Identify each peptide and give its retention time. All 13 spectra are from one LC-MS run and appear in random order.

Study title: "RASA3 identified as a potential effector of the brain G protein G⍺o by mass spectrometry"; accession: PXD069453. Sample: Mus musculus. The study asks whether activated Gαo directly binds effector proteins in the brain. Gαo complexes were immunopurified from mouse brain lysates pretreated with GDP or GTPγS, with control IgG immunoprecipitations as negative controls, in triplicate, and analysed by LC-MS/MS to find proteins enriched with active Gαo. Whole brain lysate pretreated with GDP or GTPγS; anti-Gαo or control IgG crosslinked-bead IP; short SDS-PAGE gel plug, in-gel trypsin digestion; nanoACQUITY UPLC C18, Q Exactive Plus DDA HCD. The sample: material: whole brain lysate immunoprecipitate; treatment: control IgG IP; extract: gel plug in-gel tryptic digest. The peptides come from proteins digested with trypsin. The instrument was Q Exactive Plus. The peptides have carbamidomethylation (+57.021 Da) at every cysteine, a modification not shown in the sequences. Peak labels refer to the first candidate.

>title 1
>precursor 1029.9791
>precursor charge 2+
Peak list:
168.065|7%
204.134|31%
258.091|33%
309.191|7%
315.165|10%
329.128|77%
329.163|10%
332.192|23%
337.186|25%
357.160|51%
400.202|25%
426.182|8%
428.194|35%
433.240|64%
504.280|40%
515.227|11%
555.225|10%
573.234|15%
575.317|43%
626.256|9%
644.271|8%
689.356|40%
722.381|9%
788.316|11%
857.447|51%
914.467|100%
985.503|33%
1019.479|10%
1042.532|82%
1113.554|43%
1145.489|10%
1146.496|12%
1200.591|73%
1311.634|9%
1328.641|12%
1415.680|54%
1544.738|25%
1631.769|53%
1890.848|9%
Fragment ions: 204.134 (y2) | 332.192 (y3) | 433.240 (y4) | 504.280 (y5) | 575.317 (y6) | 689.356 (y7) | 857.447 (y9) | 914.467 (y10) | 985.503 (y11) | 1042.532 (y12) | 1113.554 (y13) | 1200.591 (y14) | 1328.641 (y15) | 1415.680 (y16) | 1544.738 (y17) | 1631.769 (y18) | 1890.848 (y20) | 329.128 (b3) | 428.194 (b4) | 515.227 (b5) | 644.271 (b6) | 1145.489 (b12) | 315.165 (y3-NH3) | 1311.634 (y15-NH3) | 626.256 (b6-H2O) | 400.202 (a4) | 258.091 (int(PC)) | 357.160 (int(PCV)) | 573.234 (int(PCVSE)) | 1146.496 (b12 isotope)
Top candidate: APCVSESQSAGAGPANAATQGK (99%)
Recorded at 46.0 min

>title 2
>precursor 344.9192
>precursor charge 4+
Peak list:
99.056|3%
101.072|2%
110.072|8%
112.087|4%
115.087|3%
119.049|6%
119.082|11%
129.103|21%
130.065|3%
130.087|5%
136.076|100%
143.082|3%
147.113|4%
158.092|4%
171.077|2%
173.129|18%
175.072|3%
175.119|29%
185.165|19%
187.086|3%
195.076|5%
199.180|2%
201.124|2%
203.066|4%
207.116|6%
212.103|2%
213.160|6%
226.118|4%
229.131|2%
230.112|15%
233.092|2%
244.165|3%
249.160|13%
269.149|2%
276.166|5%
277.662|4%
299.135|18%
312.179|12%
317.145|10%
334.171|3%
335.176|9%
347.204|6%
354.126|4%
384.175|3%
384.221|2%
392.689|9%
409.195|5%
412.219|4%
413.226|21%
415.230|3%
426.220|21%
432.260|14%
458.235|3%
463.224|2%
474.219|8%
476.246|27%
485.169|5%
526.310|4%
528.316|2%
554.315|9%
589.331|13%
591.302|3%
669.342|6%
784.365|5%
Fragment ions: 175.119 (y1) | 312.179 (y2) | 426.220 (y3) | 554.315 (y4) | 277.662 (y4++) | 669.342 (y5) | 335.176 (y5++) | 784.365 (y6) | 392.689 (y6++) | 474.219 (y7++) | 230.112 (b2) | 317.145 (b3) | 158.092 (y1-NH3) | 409.195 (y3-NH3) | 269.149 (y4-NH3++) | 384.175 (y6-NH3++) | 212.103 (b2-H2O) | 299.135 (b3-H2O) | 412.219 (b4-H2O) | 173.129 (int(SI-CO)) | 201.124 (int(SI)) | 101.072 (immonium Q) | 110.072 (immonium H) | 112.087 (immonium R-NH3) | 136.076 (immonium Y)
Top candidate: TQSIYDDKNHR (99%)
Recorded at 25.0 min

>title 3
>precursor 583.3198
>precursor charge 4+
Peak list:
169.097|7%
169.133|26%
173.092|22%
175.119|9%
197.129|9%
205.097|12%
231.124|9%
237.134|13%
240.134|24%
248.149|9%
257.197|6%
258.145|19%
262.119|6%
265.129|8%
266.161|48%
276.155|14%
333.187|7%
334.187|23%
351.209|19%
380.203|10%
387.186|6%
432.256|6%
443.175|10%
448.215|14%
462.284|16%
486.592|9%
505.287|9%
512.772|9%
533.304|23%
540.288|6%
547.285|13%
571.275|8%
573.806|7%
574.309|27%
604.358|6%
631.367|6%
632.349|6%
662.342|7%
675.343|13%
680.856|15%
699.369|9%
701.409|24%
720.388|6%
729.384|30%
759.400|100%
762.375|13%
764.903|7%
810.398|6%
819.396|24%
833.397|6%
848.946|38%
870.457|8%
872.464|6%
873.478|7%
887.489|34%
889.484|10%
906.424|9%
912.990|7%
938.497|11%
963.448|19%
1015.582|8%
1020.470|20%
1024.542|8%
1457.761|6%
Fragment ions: 175.119 (y1) | 432.256 (y4) | 533.304 (y5) | 662.342 (y6) | 759.400 (y7) | 380.203 (y7++) | 887.489 (y8) | 1015.582 (y9) | 680.856 (y12++) | 1457.761 (y13) | 729.384 (y13++) | 486.592 (y13+++) | 764.903 (y14++) | 848.946 (y16++) | 912.990 (y17++) | 173.092 (b2) | 169.097 (int(AP)) | 169.133 (int(PV-CO)) | 197.129 (int(PV)) | 237.134 (int(VH)) | 240.134 (int(PAA)) | 257.197 (int(KK)) | 258.145 (int(EK)) | 266.161 (int(HK)) | 334.187 (int(PVH)) | 387.186 (int(EEK)) | 443.175 (int(PSEE)) | 462.284 (int(PVHK)) | 571.275 (int(PSEEK)) | 699.369 (int(PSEEKK))
Top candidate: TAPVHKPAAPSEEKKPETAVSR (99%)
Recorded at 33.1 min

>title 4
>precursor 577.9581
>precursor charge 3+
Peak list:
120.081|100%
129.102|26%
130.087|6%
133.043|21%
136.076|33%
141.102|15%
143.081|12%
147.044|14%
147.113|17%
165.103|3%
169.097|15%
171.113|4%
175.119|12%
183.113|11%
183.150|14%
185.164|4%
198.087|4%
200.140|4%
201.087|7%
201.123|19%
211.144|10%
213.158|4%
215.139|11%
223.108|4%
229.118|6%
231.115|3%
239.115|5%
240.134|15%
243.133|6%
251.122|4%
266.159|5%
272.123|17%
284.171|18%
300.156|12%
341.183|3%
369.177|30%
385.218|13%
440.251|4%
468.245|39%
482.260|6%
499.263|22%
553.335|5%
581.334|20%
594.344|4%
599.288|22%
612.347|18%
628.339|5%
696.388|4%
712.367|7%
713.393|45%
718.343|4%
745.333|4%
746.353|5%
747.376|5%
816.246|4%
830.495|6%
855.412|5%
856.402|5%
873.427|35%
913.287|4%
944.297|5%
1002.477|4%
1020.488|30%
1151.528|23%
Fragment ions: 147.113 (y1) | 284.171 (y2) | 385.218 (y3) | 499.263 (y4) | 612.347 (y5) | 713.393 (y6) | 873.427 (y7) | 1020.488 (y8) | 1151.528 (y9) | 211.144 (b2) | 482.260 (b5) | 581.334 (b6) | 712.367 (b7) | 129.102 (y1-H2O) | 130.087 (y1-NH3) | 266.159 (y2-H2O) | 594.344 (y5-H2O) | 855.412 (y7-H2O) | 856.402 (y7-NH3) | 1002.477 (y8-H2O) | 183.150 (a2) | 553.335 (a6) | 141.102 (int(PA-CO)) | 143.081 (int(AA)) | 169.097 (int(PA)) | 201.087 (int(AE)) | 201.123 (int(EV-CO)) | 215.139 (int(TL)) | 229.118 (int(EV)) | 231.115 (int(VM)) | 239.115 (int(TH)) | 240.134 (int(PAA)) | 272.123 (int(AAE)) | 300.156 (int(AEV)) | 369.177 (int(PAAE)) | 468.245 (int(PAAEV)) | 599.288 (int(PAAEVM)) | 120.081 (immonium F) | 133.043 (immonium C(cam))
Top candidate: LPAAEVMFCTLNTHK (99%)
Recorded at 119.7 min

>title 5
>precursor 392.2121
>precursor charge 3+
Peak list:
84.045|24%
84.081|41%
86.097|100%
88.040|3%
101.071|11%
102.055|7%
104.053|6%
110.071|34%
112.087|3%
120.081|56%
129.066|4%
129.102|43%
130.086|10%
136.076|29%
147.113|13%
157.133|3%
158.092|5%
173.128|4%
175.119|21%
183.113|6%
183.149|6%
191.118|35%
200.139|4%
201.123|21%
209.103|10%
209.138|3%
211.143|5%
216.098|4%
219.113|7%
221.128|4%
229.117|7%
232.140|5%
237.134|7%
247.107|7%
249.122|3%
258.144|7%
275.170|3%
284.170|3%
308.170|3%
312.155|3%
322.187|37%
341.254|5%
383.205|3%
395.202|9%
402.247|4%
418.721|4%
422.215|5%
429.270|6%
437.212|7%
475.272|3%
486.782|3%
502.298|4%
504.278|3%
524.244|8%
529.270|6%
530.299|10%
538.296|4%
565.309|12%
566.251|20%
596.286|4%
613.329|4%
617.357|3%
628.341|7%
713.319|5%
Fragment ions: 175.119 (y1) | 232.140 (y2) | 395.202 (y3) | 524.244 (y4) | 237.134 (b2) | 538.296 (b5) | 158.092 (y1-NH3) | 529.270 (y9-H2O++) | 209.138 (a2) | 84.045 (immonium E-H2O) | 86.097 (immonium L/I) | 102.055 (immonium E) | 110.071 (immonium H) | 112.087 (immonium R-NH3) | 136.076 (immonium Y)
Top candidate: VHSTLLEYGR (99%)
Recorded at 62.3 min

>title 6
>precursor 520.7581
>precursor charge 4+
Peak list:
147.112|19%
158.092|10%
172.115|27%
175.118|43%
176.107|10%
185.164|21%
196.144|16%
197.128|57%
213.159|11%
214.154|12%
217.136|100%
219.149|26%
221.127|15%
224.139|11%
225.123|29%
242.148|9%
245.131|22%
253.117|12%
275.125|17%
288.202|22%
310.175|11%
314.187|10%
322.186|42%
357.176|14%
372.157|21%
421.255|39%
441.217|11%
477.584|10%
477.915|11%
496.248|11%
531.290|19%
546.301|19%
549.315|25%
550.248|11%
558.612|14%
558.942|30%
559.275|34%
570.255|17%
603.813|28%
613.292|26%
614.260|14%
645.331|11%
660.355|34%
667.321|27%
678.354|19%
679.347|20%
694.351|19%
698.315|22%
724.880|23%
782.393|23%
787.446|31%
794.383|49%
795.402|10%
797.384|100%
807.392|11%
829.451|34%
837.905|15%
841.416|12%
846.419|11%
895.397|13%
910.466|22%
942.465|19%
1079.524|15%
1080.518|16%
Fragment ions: 175.118 (y1) | 322.186 (y2) | 421.255 (y3) | 549.315 (y4) | 678.354 (y5) | 807.392 (y6) | 546.301 (y8++) | 603.813 (y9++) | 660.355 (y10++) | 724.880 (y11++) | 782.393 (y12++) | 846.419 (y13++) | 242.148 (b2) | 158.092 (y1-NH3) | 837.905 (y13-NH3++) | 224.139 (b2-H2O) | 225.123 (b2-NH3) | 372.157 (b3-NH3) | 614.260 (b5-H2O) | 214.154 (a2) | 357.176 (int(EQV))
Top candidate: QLM[Oxidation]QDELDRKEEQVFR (99%)
Recorded at 73.3 min

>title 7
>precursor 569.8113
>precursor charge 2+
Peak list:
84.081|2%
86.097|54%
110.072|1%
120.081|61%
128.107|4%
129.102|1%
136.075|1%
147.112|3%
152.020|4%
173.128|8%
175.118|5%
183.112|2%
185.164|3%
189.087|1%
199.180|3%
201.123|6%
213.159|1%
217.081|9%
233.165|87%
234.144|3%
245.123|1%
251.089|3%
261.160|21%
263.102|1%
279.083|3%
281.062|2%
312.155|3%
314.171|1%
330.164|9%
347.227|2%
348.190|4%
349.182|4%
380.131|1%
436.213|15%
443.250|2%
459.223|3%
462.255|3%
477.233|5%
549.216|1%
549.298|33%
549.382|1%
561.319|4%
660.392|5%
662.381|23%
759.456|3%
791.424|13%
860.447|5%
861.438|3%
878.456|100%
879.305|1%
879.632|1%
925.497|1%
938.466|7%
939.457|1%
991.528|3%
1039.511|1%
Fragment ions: 175.118 (y1) | 349.182 (y3) | 436.213 (y4) | 549.298 (y5) | 662.381 (y6) | 791.424 (y7) | 878.456 (y8) | 261.160 (b2) | 348.190 (b3) | 477.233 (b4) | 245.123 (y2-NH3) | 860.447 (y8-H2O) | 459.223 (b4-H2O) | 233.165 (a2) | 173.128 (int(IS-CO)) | 183.112 (int(IS-H2O)) | 189.087 (int(SE-CO)) | 201.123 (int(IS)) | 217.081 (int(SE)) | 312.155 (int(ISE-H2O)) | 330.164 (int(ISE)) | 443.250 (int(ISEI)) | 86.097 (immonium L/I) | 120.081 (immonium F)
Top candidate: FISEIISSSR (99%)
Recorded at 89.8 min

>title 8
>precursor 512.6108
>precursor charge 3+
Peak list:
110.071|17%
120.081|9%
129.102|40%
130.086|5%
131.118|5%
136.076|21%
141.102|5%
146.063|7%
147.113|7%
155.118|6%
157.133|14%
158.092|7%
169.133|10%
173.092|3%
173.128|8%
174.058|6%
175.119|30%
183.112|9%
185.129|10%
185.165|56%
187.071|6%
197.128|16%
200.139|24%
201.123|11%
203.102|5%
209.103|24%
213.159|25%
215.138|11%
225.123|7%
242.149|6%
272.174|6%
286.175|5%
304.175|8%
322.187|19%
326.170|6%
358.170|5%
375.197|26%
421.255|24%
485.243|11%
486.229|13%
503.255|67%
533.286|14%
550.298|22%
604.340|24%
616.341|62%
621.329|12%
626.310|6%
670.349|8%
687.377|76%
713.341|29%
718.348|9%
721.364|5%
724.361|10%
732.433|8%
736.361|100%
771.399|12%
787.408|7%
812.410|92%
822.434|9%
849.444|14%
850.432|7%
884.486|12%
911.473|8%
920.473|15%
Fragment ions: 175.119 (y1) | 375.197 (y3) | 503.255 (y4) | 616.341 (y5) | 687.377 (y6) | 209.103 (b2) | 322.187 (b3) | 421.255 (b4) | 550.298 (b5) | 621.329 (b6) | 736.361 (b7) | 849.444 (b8) | 920.473 (b9) | 158.092 (y1-NH3) | 358.170 (y3-NH3) | 485.243 (y4-H2O) | 486.229 (y4-NH3) | 670.349 (y6-NH3) | 304.175 (b3-H2O) | 718.348 (b7-H2O) | 157.133 (int(AL-CO)) | 185.129 (int(AL)) | 185.165 (int(LV-CO)) | 187.071 (int(AD)) | 213.159 (int(LV)) | 242.149 (int(IQ)) | 110.071 (immonium H)
Top candidate: HALVEADIAIQAER (99%)
Recorded at 86.5 min

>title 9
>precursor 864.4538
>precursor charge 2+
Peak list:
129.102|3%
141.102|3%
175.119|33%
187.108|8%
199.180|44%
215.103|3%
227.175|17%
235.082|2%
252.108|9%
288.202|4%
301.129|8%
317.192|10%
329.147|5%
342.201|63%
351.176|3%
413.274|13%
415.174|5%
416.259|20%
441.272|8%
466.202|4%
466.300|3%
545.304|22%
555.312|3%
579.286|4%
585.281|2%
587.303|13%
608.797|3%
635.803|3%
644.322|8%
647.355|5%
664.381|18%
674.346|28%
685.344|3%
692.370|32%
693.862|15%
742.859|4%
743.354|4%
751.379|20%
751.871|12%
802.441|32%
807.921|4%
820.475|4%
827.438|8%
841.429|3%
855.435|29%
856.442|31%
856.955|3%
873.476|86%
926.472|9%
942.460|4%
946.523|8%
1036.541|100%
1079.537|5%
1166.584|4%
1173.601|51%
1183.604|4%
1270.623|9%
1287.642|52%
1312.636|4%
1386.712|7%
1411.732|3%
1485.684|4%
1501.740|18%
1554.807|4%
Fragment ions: 175.119 (y1) | 317.192 (y3) | 416.259 (y4) | 545.304 (y5) | 674.346 (y6) | 802.441 (y7) | 873.476 (y8) | 1036.541 (y9) | 1173.601 (y10) | 587.303 (y10++) | 1287.642 (y11) | 644.322 (y11++) | 1386.712 (y12) | 693.862 (y12++) | 1501.740 (y13) | 751.379 (y13++) | 807.921 (y14++) | 227.175 (b2) | 342.201 (b3) | 441.272 (b4) | 555.312 (b5) | 692.370 (b6) | 855.435 (b7) | 926.472 (b8) | 1183.604 (b10) | 1411.732 (b12) | 856.442 (y8-NH3) | 1270.623 (y11-NH3) | 685.344 (y12-NH3++) | 742.859 (y13-NH3++) | 1166.584 (b10-NH3) | 199.180 (a2) | 413.274 (a4) | 664.381 (a6) | 827.438 (a7) | 187.108 (int(DV-CO)) | 215.103 (int(DV)) | 252.108 (int(NH)) | 301.129 (int(HY)) | 329.147 (int(DVN)) | 351.176 (int(VNH)) | 415.174 (int(NHY)) | 466.202 (int(DVNH)) | 743.354 (y13-NH3++ isotope)
Top candidate: LIDVNHYAKEEVAAR (99%)
Recorded at 72.2 min

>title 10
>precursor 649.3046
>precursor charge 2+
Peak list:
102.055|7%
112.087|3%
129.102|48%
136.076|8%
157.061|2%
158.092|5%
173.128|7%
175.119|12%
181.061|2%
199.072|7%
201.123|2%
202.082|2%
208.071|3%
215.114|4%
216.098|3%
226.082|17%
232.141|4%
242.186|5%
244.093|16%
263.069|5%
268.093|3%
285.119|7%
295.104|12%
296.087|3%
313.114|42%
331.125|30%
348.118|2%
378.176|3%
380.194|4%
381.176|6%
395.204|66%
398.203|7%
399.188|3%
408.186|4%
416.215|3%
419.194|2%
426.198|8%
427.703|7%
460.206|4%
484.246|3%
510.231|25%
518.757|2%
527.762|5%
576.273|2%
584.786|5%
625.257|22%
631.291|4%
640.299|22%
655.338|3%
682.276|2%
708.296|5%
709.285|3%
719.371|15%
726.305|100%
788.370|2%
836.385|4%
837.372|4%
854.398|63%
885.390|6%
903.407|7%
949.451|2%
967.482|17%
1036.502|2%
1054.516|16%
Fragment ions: 175.119 (y1) | 232.141 (y2) | 395.204 (y3) | 510.231 (y4) | 625.257 (y5) | 726.305 (y6) | 854.398 (y7) | 427.703 (y7++) | 967.482 (y8) | 484.246 (y8++) | 1054.516 (y9) | 527.762 (y9++) | 584.786 (y10++) | 244.093 (b2) | 331.125 (b3) | 903.407 (b8) | 158.092 (y1-NH3) | 215.114 (y2-NH3) | 378.176 (y3-NH3) | 708.296 (y6-H2O) | 709.285 (y6-NH3) | 836.385 (y7-H2O) | 837.372 (y7-NH3) | 419.194 (y7-NH3++) | 1036.502 (y9-H2O) | 518.757 (y9-H2O++) | 576.273 (y10-NH3++) | 226.082 (b2-H2O) | 313.114 (b3-H2O) | 426.198 (b4-H2O) | 655.338 (b6-H2O) | 885.390 (b8-H2O) | 102.055 (a1) | 216.098 (a2) | 640.299 (parent-H2O++) | 173.128 (int(SL-CO)) | 201.123 (int(SL)) | 202.082 (int(NS)) | 242.186 (int(LK)) | 460.206 (int(KTDD)) | 112.087 (immonium R-NH3) | 136.076 (immonium Y)
Top candidate: ENSLKTDDYGR (99%)
Recorded at 33.0 min

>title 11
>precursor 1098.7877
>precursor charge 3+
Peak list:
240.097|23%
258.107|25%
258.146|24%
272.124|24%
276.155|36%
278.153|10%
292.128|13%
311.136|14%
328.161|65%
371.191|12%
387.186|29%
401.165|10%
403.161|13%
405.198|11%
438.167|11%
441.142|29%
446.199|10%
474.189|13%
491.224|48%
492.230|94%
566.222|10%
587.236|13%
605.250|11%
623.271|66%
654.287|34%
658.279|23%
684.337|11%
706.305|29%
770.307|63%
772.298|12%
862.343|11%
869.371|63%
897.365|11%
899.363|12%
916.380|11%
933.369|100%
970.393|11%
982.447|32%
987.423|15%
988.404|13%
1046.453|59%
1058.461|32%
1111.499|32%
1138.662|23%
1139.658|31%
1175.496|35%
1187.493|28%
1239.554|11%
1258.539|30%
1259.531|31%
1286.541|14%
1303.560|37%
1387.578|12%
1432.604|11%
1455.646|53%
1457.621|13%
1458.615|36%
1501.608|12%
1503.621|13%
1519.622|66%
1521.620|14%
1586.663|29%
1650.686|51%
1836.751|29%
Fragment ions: 276.155 (y2) | 405.198 (y3) | 492.230 (y4) | 623.271 (y5) | 770.307 (y6) | 933.369 (y7) | 1046.453 (y8) | 1175.496 (y9) | 1303.560 (y10) | 1432.604 (y11) | 1519.622 (y12) | 1836.751 (y14) | 328.161 (b3) | 491.224 (b4) | 654.287 (b5) | 916.380 (b7) | 987.423 (b8) | 1058.461 (b9) | 1187.493 (b10) | 1258.539 (b11) | 1387.578 (b12) | 1458.615 (b13) | 258.146 (y2-H2O) | 387.186 (y3-H2O) | 706.305 (y6-CH4SO) | 869.371 (y7-CH4SO) | 1111.499 (y9-CH4SO) | 1239.554 (y10-CH4SO) | 1286.541 (y10-NH3) | 1501.608 (y12-H2O) | 1586.663 (y13-CH4SO) | 311.136 (b3-NH3) | 899.363 (b7-NH3) | 970.393 (b8-NH3) | 240.097 (int(EQ-H2O)) | 258.107 (int(EQ)) | 272.124 (int(AAE)) | 292.128 (int(QY)) | 371.191 (int(QEL)) | 401.165 (int(AEAE)) | 1259.531 (b11 isotope)
Top candidate: AQQYYFDAAEAEAWMSEQELYM[Oxidation]MSEEK (98%)
Recorded at 160.0 min

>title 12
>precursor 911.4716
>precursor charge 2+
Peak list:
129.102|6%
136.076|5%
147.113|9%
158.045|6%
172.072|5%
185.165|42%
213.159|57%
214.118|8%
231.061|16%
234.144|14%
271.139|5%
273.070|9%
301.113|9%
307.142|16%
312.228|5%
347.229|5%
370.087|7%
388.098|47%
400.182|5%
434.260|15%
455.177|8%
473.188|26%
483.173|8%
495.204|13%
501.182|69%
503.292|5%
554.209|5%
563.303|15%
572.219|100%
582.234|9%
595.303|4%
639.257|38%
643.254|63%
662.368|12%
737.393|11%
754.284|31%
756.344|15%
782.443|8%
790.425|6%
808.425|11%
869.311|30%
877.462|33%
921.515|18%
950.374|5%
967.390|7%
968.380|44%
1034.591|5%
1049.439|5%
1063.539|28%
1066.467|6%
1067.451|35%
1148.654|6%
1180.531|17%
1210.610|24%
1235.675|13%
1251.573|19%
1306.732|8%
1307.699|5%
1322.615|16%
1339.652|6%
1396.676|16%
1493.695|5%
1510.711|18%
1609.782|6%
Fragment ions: 147.113 (y1) | 234.144 (y2) | 347.229 (y3) | 434.260 (y4) | 563.303 (y5) | 662.368 (y6) | 790.425 (y7) | 877.462 (y8) | 1063.539 (y9) | 1210.610 (y10) | 1339.652 (y11) | 1396.676 (y12) | 1510.711 (y13) | 1609.782 (y14) | 213.159 (b2) | 312.228 (b3) | 129.102 (y1-H2O) | 1322.615 (y11-NH3) | 1493.695 (y13-NH3) | 595.303 (b6-NH3) | 185.165 (a2) | 271.139 (int(VNG)) | 301.113 (int(NGE)) | 400.182 (int(VNGE))
Top candidate: VLVNGEFWSQVESLSK (99%)
Recorded at 153.5 min

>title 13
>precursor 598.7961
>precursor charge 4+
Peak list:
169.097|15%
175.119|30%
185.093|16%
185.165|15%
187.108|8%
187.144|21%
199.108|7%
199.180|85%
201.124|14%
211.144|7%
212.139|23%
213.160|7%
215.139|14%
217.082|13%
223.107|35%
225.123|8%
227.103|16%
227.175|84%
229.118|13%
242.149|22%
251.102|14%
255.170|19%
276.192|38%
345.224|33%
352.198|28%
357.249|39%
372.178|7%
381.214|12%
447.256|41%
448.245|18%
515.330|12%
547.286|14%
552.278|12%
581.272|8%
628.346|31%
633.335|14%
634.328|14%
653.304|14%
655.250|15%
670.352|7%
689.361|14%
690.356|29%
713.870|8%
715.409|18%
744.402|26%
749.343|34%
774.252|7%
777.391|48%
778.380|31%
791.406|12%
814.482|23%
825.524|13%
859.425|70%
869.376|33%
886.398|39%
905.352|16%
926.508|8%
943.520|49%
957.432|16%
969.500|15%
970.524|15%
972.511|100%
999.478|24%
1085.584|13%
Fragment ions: 175.119 (y1) | 345.224 (y3) | 547.286 (y5) | 749.343 (y7) | 886.398 (y8) | 999.478 (y9) | 670.352 (y12++) | 713.870 (y13++) | 215.139 (b2) | 352.198 (b3) | 653.304 (b5) | 869.376 (b7) | 187.144 (a2)
Top candidate: TLHWDTDPSVLQLHSDSDLGR (99%)
Recorded at 116.4 min